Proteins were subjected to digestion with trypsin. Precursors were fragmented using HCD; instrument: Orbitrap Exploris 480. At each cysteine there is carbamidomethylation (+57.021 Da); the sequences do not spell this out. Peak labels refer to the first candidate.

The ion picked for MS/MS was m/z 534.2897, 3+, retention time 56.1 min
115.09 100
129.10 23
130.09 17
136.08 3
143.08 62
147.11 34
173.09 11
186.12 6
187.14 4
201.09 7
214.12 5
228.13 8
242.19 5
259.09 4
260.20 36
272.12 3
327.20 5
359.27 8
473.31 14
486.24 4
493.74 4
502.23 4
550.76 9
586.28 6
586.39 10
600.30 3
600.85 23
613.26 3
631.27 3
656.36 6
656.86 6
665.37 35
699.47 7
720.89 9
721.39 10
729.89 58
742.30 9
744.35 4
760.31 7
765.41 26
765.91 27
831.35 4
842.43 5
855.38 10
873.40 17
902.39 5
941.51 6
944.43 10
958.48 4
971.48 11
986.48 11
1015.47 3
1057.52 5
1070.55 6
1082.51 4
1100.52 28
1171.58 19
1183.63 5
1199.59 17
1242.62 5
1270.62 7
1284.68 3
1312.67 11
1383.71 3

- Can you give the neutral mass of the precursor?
  Applying (m/z − 1.00728) × 3 yields 1599.847 Da.

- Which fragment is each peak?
  147.11 → y1 +K
260.20 → y2 +L
359.27 → y3 +V
473.31 → y4 +N
586.39 → y5 +I
699.47 → y6 +L
600.85 → y10 2+
665.37 → y11 2+ +E
729.89 → y12 2+ +E
765.41 → y13 2+ +A
143.08 → b2 +AA
272.12 → b3 +E
902.39 → b8
1015.47 → b9 +L
129.10 → y1-H2O
130.09 → y1-NH3
242.19 → y2-H2O
656.36 → y11-H2O 2+
656.86 → y11-NH3 2+
720.89 → y12-H2O 2+
115.09 → a2
173.09 → internal-AE-CO
186.12 → internal-NV-CO
201.09 → internal-AE
214.12 → internal-NV
228.13 → internal-IN
259.09 → internal-EE
327.20 → internal-INV
502.23 → internal-EESR
721.39 → y12-H2O 2+ M+1
765.91 → y13 2+ M+1

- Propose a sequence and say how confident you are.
  * AAEESREELINVLK, firm

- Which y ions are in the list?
  y1, y2, y3, y4, y5, y6, y10, y11, y12 and y13.